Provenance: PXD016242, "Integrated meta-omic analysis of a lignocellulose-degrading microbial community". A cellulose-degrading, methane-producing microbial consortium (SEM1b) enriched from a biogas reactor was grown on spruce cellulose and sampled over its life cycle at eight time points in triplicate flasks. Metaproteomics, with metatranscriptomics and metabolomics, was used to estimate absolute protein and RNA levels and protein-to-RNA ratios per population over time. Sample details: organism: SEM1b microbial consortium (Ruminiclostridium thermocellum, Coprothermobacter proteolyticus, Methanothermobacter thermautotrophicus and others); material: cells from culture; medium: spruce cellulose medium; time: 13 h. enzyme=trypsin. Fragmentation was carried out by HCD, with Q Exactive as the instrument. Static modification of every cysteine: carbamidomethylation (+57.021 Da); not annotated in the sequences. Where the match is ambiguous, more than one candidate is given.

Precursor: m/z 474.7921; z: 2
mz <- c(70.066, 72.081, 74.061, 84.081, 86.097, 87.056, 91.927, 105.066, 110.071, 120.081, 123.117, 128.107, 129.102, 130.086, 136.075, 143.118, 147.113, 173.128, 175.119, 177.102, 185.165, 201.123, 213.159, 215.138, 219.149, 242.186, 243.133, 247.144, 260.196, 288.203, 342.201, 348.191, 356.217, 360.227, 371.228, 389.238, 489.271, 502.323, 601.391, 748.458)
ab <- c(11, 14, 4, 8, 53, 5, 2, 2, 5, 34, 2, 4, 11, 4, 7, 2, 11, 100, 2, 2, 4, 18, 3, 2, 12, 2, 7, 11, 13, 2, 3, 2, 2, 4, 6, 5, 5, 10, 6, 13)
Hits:
1. SIFVIELK, probability 99%
Modified residues: none
Monoisotopic mass: 947.5692 Da
Precursor mass error: +0.5 ppm
Intensity explained: 88%
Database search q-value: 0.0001
Protein: High-affinity branched-chain amino acid ABC transporter systemsubstrate binding protein LivK (livK, L7VNG0)
Protein positions: 365-372
Neutral mass: 947.570 Da
Order taken from the database: S1-I2
Assignments: 173.128 = a2 | 86.097 = imm. L/I | 120.081 = imm. F | 201.123 = b2 | 72.081 = imm. V | 260.196 = y2 | 748.458 = y6 | 219.149 = FV-CO internal | 129.102 = y1-H2O | 147.113 = y1 | 247.144 = FV internal | 502.323 = y4 | 84.081 = imm. K-NH3 | 243.133 = IE internal | 371.228 = y3-H2O | 601.391 = y5 | 389.238 = y3 | 489.271 = FVIE internal | 185.165 = VI-CO internal | 130.086 = y1-NH3 | 360.227 = IFV internal | 342.201 = VIE internal | 213.159 = VI internal | 215.138 = IE-CO internal | 356.217 = IEL internal | 348.191 = b3 | 242.186 = y2-H2O